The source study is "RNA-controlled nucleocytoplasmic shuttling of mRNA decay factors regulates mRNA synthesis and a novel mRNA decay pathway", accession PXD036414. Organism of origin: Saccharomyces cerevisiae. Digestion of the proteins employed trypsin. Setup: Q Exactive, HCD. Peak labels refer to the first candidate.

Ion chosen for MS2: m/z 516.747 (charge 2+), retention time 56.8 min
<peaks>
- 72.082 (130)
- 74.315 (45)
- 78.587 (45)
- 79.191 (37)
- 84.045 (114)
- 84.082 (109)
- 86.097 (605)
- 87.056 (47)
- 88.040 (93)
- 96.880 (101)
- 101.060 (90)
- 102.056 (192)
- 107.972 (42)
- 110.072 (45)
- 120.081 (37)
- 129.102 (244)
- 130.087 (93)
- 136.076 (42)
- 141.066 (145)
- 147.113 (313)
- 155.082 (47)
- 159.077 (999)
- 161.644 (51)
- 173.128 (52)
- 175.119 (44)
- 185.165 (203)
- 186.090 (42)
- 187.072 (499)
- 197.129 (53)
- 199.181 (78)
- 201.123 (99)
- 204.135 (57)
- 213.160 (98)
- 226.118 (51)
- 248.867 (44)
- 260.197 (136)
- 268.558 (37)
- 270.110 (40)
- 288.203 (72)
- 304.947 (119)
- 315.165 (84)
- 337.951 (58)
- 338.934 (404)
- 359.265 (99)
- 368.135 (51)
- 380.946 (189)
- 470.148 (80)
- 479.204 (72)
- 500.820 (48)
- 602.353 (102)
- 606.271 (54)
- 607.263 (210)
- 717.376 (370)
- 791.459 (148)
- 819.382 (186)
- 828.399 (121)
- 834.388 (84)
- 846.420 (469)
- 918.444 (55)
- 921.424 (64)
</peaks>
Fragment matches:
* 147.113 = y1 +K
* 260.197 = y2 +I
* 359.265 = y3 +V
* 602.353 = y5 +NE
* 717.376 = y6 +D
* 846.420 = y7 +E
* 187.072 = b2 +DA
* 129.102 = y1-H2O
* 130.087 = y1-NH3
* 828.399 = y7-H2O
* 88.040 = a1
* 159.077 = a2
* 185.165 = internal-VI-CO
* 213.160 = internal-VI
* 72.082 = Imm-V
* 84.045 = Imm-E-H2O
* 84.082 = Imm-K-NH3
* 86.097 = Imm-L/I
* 87.056 = Imm-N
* 102.056 = Imm-E
Proposed sequence: DAEDNEVIK [99%]
Chemical formula: C42H69N11O19
Calculated monoisotopic mass: 1031.4771 Da
Explained intensity: 60%
Bonds covered: 6 of 8
Stretches of unproven order: D1-A2, N5-E6